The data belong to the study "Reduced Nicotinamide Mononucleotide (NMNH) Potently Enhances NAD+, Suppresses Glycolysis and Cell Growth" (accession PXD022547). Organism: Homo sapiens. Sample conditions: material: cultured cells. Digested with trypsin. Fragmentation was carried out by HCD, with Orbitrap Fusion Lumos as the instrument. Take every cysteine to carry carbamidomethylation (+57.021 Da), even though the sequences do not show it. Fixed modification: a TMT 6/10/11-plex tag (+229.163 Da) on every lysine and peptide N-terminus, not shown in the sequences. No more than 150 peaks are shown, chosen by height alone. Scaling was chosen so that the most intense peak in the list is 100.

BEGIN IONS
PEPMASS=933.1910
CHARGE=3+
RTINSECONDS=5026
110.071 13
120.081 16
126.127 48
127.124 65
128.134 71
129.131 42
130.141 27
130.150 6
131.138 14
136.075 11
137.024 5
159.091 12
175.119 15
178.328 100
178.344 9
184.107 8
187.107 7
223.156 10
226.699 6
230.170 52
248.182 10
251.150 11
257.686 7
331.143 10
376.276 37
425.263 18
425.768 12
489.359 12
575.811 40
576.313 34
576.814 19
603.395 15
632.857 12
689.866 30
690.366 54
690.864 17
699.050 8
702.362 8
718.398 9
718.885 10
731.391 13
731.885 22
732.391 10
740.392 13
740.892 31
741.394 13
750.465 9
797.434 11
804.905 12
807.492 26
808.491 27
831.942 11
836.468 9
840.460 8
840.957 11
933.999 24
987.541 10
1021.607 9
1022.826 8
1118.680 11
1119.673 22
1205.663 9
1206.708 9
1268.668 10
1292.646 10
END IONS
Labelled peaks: 376.276 y1 +K, 489.359 y2 +I, 603.395 y3 +N, 750.465 y4 +F, 807.492 y5 +G, 1021.607 y7 +TL, 1118.680 y8 +P, 425.263 b3(2+) +KFN[+0.9840], 575.811 b6(2+) +GED, 689.866 b8(2+) +ID, 740.392 b9(2+) +T, 840.460 b11(2+) +IS, 731.391 b9-H2O(2+), 731.885 b9-NH3(2+), 831.942 b11-NH3(2+), 987.541 b14-NH3(2+), 120.081 imm. F, 230.170 whole tag, 126.127 tag reporter, 127.124 tag reporter, 128.134 tag reporter, 129.131 tag reporter, 130.141 tag reporter, 131.138 tag reporter, 425.768 b3(2+)+i, 576.313 b6(2+)+i, 576.814 b6(2+)+2i, 732.391 b9-NH3(2+)+i, 840.957 b11(2+)+i
Proposed sequence: KFN[+0.9840]GEDIDTISPTLGFNIK, fairly confident, 95%
PTMs: deamidation on N3
Calculated monoisotopic mass: 2796.5518 Da
Bonds covered: 11 of 18
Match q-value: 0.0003
Observed mass: 2796.551 Da
Order not fixed by the main ion series: K1-N3, G4-D6, I7-D8, I10-S11, T13-L14